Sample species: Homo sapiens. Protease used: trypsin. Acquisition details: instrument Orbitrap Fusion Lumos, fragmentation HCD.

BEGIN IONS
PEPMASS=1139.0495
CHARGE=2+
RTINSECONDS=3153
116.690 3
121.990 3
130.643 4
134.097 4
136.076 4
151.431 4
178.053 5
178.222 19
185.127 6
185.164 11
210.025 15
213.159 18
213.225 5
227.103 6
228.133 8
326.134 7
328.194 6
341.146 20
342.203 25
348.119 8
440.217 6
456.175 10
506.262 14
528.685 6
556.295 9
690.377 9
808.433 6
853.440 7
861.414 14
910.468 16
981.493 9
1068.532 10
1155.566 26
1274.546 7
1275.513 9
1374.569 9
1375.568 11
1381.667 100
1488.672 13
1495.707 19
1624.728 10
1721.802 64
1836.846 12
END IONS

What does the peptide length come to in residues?
21 residues.

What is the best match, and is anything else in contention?
VLEVDPENPESSAGYAISAYR(+10.01), probability 99%

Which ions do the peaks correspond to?
136.076 is imm(Y), 185.127 is y1, 185.164 is a2, 213.159 is b2, 227.103 is int. PE, 341.146 is int. PEN, 342.203 is b3, 456.175 is int. DPEN, 506.262 is y4, 556.295 is b5, 690.377 is y6, 853.440 is y7, 861.414 is y16^2, 910.468 is y8, 981.493 is y9, 1068.532 is y10, 1155.566 is y11, 1381.667 is y13, 1495.707 is y14, 1624.728 is y15, 1721.802 is y16, 1836.846 is y17

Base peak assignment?
The ion observed at m/z 1381.667 is y13. It represents the last 13 residues (PESSAGYAISAYR), charge 1+.

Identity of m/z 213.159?
m/z 213.159, ion b2, the first 2 residues (VL), charge 1+.

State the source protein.
Antiviral innate immune response effector IFIT1 (IFIT1, P09914), residues 167 to 187.

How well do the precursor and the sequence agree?
The error is +0.4 ppm relative to the theoretical m/z of 1139.0491.